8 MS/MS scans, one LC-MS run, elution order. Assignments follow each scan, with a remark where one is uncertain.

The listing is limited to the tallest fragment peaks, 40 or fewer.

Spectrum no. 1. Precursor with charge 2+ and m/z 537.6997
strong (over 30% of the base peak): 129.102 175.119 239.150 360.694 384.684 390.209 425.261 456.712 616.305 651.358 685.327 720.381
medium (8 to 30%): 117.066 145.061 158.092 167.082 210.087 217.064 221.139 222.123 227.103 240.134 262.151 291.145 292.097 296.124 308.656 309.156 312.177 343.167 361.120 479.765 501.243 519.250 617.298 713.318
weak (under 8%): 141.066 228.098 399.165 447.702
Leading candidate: SGM(ox)S(ph)PEQSR - 99%
Modifications: oxidation on M3 and phosphorylation on S4 | Formula: C37H64N13O20PS | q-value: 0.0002 | Protein: Serine/arginine repetitive matrix protein 2 (SRRM2, Q9UQ35) | Precursor neutral mass: 1073.385 Da
Assignments: 616.305 is y5, 175.119 is y1, 685.327 is y6-98, 390.209 is y3, 262.151 is y2, 519.250 is y4, 343.167 is y6-98^2+, 145.061 is b2, 158.092 is y1-17, 308.656 is y5^2+, 501.243 is y4-18, 117.066 is a2, 361.120 is b4-98, 292.097 is b3, 228.098 is b3-64

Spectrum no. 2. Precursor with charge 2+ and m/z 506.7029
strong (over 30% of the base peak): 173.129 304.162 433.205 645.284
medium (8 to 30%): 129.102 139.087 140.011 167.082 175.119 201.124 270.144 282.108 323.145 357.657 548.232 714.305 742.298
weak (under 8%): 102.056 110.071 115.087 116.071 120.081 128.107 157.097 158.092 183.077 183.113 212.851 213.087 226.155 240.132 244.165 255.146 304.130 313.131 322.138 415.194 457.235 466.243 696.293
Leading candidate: SLS(ph)PDEER - 99%
Modifications: phosphorylation on S3 | Formula: C37H62N11O20P | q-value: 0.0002 | Protein: Telomere-associated protein RIF1 (RIF1, Q5UIP0) | Precursor neutral mass: 1011.391 Da
Assignments: 173.129 is a2, 645.284 is y5, 433.205 is y3, 304.162 is y2, 714.305 is y6-98, 175.119 is y1, 548.232 is y4, 323.145 is y5^2+, 357.657 is y6-98^2+, 201.124 is b2, 270.144 is b3-98, 183.113 is b2-18, 102.056 is imm E, 158.092 is y1-17, 415.194 is y3-18, 213.087 is int PD

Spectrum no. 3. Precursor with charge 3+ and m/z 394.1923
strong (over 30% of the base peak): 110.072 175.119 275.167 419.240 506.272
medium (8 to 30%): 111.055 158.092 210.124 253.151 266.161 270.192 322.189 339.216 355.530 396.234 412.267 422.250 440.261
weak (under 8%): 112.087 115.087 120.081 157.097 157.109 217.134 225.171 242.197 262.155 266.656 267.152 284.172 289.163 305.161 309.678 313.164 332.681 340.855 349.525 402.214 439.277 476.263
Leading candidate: RLS(ph)THSPFR - 60% or RLST(ph)HSPFR - 35%
Protein: Protein 4.1 (EPB41, P11171) | Precursor neutral mass: 1179.555 Da
Assignments (top candidate): 110.072 is imm H, 419.240 is y3, 175.119 is y1, 506.272 is y4, 440.261 is b4-98, 270.192 is b2, 322.189 is y2, 158.092 is y1-17, 339.216 is b3-98, 210.124 is y3^2+, 313.164 is y5-18^2+, 289.163 is b5-98^2+, 402.214 is y3-17, 120.081 is imm F, 112.087 is imm R-17, 332.681 is b6-98^2+, 157.109 is y1-18, 242.197 is a2, 305.161 is y2-17

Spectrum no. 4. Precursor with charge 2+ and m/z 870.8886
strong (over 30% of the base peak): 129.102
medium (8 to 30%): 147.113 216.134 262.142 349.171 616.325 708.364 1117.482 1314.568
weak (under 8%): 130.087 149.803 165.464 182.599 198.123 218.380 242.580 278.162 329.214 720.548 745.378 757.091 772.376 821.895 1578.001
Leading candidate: LSKS(ph)QGGEEEGPLSDK - 80% or LS(ph)KSQGGEEEGPLSDK - 5%
Protein: Repressor of RNA polymerase III transcription MAF1 homolog (MAF1, Q9H063) | Precursor neutral mass: 1739.763 Da
Assignments (top candidate): 129.102 is y1-18, 1314.568 is y13-98, 349.171 is y3, 616.325 is y6, 262.142 is y2, 1117.482 is y11, 147.113 is y1, 821.895 is p-98^2+, 745.378 is y7, 329.214 is b3, 130.087 is y1-17

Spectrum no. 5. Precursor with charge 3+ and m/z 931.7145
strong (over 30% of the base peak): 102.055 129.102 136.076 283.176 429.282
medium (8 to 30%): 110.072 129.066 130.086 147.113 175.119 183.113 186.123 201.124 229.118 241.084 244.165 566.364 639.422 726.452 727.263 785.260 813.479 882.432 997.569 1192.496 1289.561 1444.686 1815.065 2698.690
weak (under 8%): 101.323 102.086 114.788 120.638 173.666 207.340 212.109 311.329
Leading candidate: LDSSEMDHS(ph)ENEDYTM(ox)SSPLPGKK - 25% or LDSS(ph)EMDHSENEDYTM(ox)SSPLPGKK - 25% or LDS(ph)SEMDHSENEDYTM(ox)SSPLPGKK - 20% or LDS(ph)SEM(ox)DHSENEDYTMSSPLPGKK - 10%
Precursor neutral mass: 2792.122 Da
Assignments (top candidate): 129.102 is y1-18, 429.282 is y4, 283.176 is int PGK, 136.076 is imm Y, 102.055 is imm E, 201.124 is a2, 229.118 is b2, 147.113 is y1, 813.479 is y8, 639.422 is y6, 130.086 is y1-17, 110.072 is imm H, 997.569 is y10-64, 726.452 is y7, 785.260 is b13^2+

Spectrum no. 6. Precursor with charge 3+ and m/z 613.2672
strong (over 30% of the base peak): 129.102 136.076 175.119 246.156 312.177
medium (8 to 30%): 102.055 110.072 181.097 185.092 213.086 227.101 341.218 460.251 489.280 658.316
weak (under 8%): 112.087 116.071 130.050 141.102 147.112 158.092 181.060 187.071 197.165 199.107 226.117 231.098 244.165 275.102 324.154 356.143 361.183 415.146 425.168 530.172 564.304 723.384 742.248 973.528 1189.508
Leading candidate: KIPDPDSDDVS(ph)EVDAR - 80% or KIPDPDS(ph)DDVSEVDAR - 10%
Protein: SWI/SNF-related matrix-associated actin-dependent regulator of chromatin subfamily A member 4 (SMARCA4, P51532) | Precursor neutral mass: 1836.780 Da
Assignments (top candidate): 246.156 is y2, 175.119 is y1, 181.097 is y3^2+, 658.316 is y6-98, 102.055 is imm E, 460.251 is y4, 361.183 is y3, 415.146 is int DPDS, 158.092 is y1-17, 530.172 is int PDSDD, 425.168 is int PDPD, 112.087 is imm R-17

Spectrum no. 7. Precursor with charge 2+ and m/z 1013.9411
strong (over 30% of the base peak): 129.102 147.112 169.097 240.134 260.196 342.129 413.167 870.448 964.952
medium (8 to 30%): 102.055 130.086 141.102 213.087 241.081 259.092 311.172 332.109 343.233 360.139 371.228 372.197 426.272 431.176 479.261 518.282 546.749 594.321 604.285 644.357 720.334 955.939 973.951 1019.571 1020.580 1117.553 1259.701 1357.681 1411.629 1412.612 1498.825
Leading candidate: SQRYS(ph)GAYGASVSDEELK - 60% or SQRYSGAYGAS(ph)VSDEELK - 20% or S(ph)QRYSGAYGASVSDEELK - 10%
Protein: MICOS complex subunit MIC19 (CHCHD3, Q9NX63) | Precursor neutral mass: 2025.868 Da
Assignments (top candidate): 129.102 is y1-18, 964.952 is p-98^2+, 147.112 is y1, 260.196 is y2, 130.086 is y1-17, 431.176 is int VSDE, 604.285 is b5-98, 1411.629 is b14-98, 372.197 is b3, 371.228 is y3-18, 720.334 is y6, 518.282 is y4, 102.055 is imm E, 332.109 is int SDE

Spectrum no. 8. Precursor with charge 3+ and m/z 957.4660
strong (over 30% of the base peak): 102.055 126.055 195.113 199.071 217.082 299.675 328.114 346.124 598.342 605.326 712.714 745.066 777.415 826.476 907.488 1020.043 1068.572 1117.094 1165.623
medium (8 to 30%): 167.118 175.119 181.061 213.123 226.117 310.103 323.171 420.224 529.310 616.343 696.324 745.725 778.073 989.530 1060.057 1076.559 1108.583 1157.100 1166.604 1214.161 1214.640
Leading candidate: (ac)-SSEPPPPPQPPTHQASVGLLDT(ph)PRSR - 50% or (ac)-SSEPPPPPQPPTHQASVGLLDTPRS(ph)R - 40%
Protein: Calcium-regulated heat-stable protein 1 (CARHSP1, Q9Y2V2) | Precursor neutral mass: 2869.376 Da
Assignments (top candidate): 199.071 is b2-18, 1117.094 is y21-98^2+, 907.488 is y17-98^2+, 1068.572 is y20-98^2+, 1020.043 is y19-98^2+, 299.675 is y5-98^2+, 598.342 is y5-98, 195.113 is int PP, 102.055 is a1, 217.082 is b2, 328.114 is b3-18, 346.124 is b3, 1165.623 is y22-98^2+, 167.118 is int PP-28, 420.224 is int PPPQ, 696.324 is y5, 323.171 is int PPQ, 226.117 is int PQ, 175.119 is y1, 1214.161 is y23-98^2+, 1157.100 is y21-18^2+

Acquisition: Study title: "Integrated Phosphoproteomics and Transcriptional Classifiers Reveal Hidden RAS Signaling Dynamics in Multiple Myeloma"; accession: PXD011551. The sample derives from Homo sapiens. Experimental condition: health: multiple myeloma; strain: MM.1S; extract: phosphopeptide enrichment (Fe3+-IMAC). Protein digestion was performed with trypsin. Instrument and fragmentation method: Q Exactive Plus, HCD.